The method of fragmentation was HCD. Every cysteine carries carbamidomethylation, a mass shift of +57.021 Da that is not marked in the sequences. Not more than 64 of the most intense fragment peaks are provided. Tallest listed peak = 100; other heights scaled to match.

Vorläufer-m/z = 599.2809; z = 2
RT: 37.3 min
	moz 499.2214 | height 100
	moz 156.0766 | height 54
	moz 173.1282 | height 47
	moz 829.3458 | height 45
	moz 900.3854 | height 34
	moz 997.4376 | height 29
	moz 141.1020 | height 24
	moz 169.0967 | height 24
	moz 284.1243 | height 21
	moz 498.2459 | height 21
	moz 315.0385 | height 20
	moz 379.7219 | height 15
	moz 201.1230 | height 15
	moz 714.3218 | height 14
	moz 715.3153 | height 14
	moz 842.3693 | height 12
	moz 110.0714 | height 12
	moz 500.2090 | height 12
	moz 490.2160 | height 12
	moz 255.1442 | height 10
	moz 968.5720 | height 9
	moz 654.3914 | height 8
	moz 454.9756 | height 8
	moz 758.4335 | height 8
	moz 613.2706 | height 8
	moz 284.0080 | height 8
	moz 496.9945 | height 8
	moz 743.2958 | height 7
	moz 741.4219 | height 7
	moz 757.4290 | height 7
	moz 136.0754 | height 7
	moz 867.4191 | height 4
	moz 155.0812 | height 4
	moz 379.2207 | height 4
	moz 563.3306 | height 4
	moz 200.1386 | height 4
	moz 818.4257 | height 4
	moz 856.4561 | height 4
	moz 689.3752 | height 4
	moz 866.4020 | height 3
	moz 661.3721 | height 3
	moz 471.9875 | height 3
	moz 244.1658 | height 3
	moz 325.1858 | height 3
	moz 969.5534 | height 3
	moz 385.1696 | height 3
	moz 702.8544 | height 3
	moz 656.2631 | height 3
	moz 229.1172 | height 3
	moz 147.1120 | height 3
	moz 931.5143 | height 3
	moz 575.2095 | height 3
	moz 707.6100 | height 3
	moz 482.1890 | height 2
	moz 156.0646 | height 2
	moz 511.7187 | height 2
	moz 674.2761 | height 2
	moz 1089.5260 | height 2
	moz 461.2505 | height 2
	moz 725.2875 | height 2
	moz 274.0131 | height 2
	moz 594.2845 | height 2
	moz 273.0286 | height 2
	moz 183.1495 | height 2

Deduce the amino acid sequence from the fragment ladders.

The precursor ion at m/z 599.2809 carries charge 2+, so its neutral mass is 1196.547 Da.

Beginning at water plus a proton (19.018), read the y ions from the C-terminus:
y1 156.0766: +137.0588 = H
y2 255.1442: +99.0676 = V
y4 498.2459: +243.1017 = maybe D + Q, or E + N, or G + W; order not shown
y5 613.2706: +115.0247 = D
y6 714.3218: +101.0512 = T
y7 829.3458: +115.0240 = D
y8 900.3854: +71.0396 = A
y9 997.4376: +97.0522 = P
Step from the last y ion to MH+: 200.12 = maybe L/I + S, or T + V; order not shown

These steps get as far as {200.12}PADTD{243.1017}VH, leaving the gaps open.

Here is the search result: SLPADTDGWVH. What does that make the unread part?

200.12 = SL (calculated 200.116)
243.1017 = GW (calculated 243.101)
Peptide mass: 1196.546 Da (calculated).

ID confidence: confident, 99%
Peak labels: H immonium at 110.0714; internal PA-CO at 141.1020; y1 at 156.0766; internal PA at 169.0967; a2 at 173.1282; b2 at 201.1230; y2 at 255.1442; internal PAD at 284.1243; internal PADT at 385.1696; y9-H2O(2+) at 490.2160; y4 at 498.2459; y9(2+) at 499.2214; y5 at 613.2706; y6 at 714.3218; y7 at 829.3458; y8 at 900.3854; y9 at 997.4376